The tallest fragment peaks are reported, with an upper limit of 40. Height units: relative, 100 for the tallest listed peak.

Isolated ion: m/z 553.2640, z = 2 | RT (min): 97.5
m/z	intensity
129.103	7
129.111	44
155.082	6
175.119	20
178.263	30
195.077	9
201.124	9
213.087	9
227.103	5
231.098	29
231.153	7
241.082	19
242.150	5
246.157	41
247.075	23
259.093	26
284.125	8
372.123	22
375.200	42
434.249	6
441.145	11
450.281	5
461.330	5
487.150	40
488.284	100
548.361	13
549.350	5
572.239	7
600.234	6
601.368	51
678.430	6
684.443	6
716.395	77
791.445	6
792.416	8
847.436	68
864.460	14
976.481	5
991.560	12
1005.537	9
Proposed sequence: EEMDILEAR
Probability correct: 99%
Modifications: none; Elemental formula: C45H76N12O18S; Monoisotopic mass: 1104.5121 Da; Share of listed intensity explained: 69%; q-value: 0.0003; Source protein: Ribonuclease D (rnd2, Q2KA38); Position in protein: 178-186; Species: Rhizobium etli; Observed mass: 1104.513 Da
What each peak is:
175.119 → y1 +R
246.157 → y2 +A
375.200 → y3 +E
488.284 → y4 +L
601.368 → y5 +I
716.395 → y6 +D
847.436 → y7 +M
976.481 → y8 +E
259.093 → b2 +EE
241.082 → b2-H2O
372.123 → b3-H2O
487.150 → b4-H2O
600.234 → b5-H2O
231.098 → a2
247.075 → MD internal

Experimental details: The sample analysed here came from Rhizobium etli CFN 42. Sample conditions: strain: CFN42; material: free-living cells; setting: free-living culture; time: 6 h growth; medium: minimal medium with ammonium chloride and succinate. For digestion, trypsin was used. The instrument in this experiment was LTQ; ions were fragmented by HCD.